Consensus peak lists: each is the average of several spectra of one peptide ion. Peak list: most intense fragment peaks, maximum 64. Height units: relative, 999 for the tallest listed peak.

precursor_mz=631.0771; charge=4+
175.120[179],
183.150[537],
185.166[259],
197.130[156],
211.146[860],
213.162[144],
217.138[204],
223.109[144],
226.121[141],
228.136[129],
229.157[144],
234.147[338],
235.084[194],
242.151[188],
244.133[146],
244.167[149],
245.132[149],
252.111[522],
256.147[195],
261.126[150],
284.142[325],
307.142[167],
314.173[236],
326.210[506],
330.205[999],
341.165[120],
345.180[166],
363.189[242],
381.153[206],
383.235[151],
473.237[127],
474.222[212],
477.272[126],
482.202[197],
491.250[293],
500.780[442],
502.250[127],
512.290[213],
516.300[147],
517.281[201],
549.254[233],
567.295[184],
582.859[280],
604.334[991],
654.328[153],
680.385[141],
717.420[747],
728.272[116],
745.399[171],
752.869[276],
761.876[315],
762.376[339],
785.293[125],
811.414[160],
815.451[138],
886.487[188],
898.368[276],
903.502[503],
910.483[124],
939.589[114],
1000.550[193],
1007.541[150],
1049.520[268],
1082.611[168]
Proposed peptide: NHETMNGIKAPIGTGPWILQESK
Posterior probability: 90%
Also possible: -
Modified residues: none
Molecular formula: C111H177N31O34S
Cleavages seen: 10 of 22
Source protein: Nickel-binding periplasmic protein (nikA, P33590)
Position in protein: 171-193
Residues the ladder does not order: N1-H2, M5-G15, S22-K23
Peak identities: 234.147 is y2; 235.084 is b2-NH3; 252.111 is b2; 341.165 is GPW internal; 345.180 is y3-H2O; 363.189 is y3; 381.153 is b3; 473.237 is y4-H2O; 474.222 is y4-NH3; 482.202 is b4; 491.250 is y4; 500.780 is y8++; 604.334 is y5; 717.420 is y6; 752.869 is b15-NH3++; 903.502 is y7; 1000.550 is y8

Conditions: Species sampled: Escherichia coli. Fragmentation used: HCD.